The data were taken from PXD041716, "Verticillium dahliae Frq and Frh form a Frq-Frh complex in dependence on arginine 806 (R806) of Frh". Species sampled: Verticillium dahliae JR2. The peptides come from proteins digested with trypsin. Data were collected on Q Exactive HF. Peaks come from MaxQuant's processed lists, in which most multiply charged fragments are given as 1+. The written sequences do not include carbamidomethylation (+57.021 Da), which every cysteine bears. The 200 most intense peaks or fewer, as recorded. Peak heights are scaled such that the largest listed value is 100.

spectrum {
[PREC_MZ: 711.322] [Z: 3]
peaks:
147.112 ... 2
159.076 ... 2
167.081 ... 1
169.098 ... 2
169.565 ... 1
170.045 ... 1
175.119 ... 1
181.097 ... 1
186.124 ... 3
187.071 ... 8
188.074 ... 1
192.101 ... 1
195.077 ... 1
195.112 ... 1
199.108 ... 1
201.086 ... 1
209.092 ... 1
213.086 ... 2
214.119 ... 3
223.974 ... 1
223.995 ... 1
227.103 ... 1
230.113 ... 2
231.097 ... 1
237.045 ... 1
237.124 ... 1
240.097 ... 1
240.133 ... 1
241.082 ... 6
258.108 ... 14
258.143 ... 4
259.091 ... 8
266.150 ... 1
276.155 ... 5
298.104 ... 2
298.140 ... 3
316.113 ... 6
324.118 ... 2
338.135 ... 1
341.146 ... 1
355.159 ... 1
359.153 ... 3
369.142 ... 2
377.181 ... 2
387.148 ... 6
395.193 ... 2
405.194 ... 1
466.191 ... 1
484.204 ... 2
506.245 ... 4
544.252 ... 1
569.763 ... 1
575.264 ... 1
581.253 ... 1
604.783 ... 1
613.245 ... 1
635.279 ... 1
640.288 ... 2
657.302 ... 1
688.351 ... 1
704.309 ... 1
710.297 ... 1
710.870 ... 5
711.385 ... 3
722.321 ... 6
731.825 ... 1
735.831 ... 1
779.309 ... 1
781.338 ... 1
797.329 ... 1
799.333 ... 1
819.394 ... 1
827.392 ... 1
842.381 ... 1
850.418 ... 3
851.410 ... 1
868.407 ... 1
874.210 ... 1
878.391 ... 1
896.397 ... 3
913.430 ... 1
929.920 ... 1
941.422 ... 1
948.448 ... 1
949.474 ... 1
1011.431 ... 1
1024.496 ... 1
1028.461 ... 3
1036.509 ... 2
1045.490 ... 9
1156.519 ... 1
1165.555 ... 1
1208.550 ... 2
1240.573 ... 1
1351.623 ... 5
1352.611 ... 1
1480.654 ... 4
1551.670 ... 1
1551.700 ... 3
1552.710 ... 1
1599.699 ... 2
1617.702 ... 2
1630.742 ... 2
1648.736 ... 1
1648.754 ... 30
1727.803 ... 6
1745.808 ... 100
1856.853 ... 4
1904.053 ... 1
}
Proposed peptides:
#1 AGEEPPAEGEESVKSETEEK (99%)
Modified residues: none; Monoisotopic mass: 2130.9441 Da; Matched intensity: 79%; Bond coverage: 15 of 19
Annotation:
- y(1), 147.112
- int. GE-CO, 159.076
- int. PA, 169.098
- int. GE, 187.071
- int. GE isotope, 188.074
- int. PP, 195.112
- int. EP-CO, 199.108
- int. AE, 201.086
- int. EP-H2O, 209.092
- int. ET-H2O, 213.086
- int. EP, 227.103
- a(3), 230.113
- int. ET, 231.097
- b(3)-H2O, 240.097
- int. EE-H2O, 241.082
- b(3), 258.108
- y(2)-H2O, 258.143
- int. EE, 259.091
- int. PPA, 266.150
- y(2), 276.155
- int. GEE-H2O, 298.104
- int. PAE, 298.140
- int. GEE, 316.113
- int. PAEG, 355.159
- a(4), 359.153
- b(4)-H2O, 369.142
- b(4), 387.148
- int. EPPA, 395.193
- y(3), 405.194
- b(5)-H2O, 466.191
- b(5), 484.204
- y(4), 506.245
- b(6), 581.253
- int. PAEGEE, 613.245
- y(6)-H2O, 704.309
- y(6), 722.321
- y(13)-H2O++, 731.825
- b(8), 781.338
- y(7), 850.418
- y(8), 949.474
- y(9), 1036.509
- y(10), 1165.555
- y(12), 1351.623
- y(13), 1480.654
- y(14), 1551.700
- y(14) isotope, 1552.710
- y(15)-H2O, 1630.742
- y(15), 1648.754
- y(16)-H2O, 1727.803
- y(16), 1745.808
- y(17)-H2O, 1856.853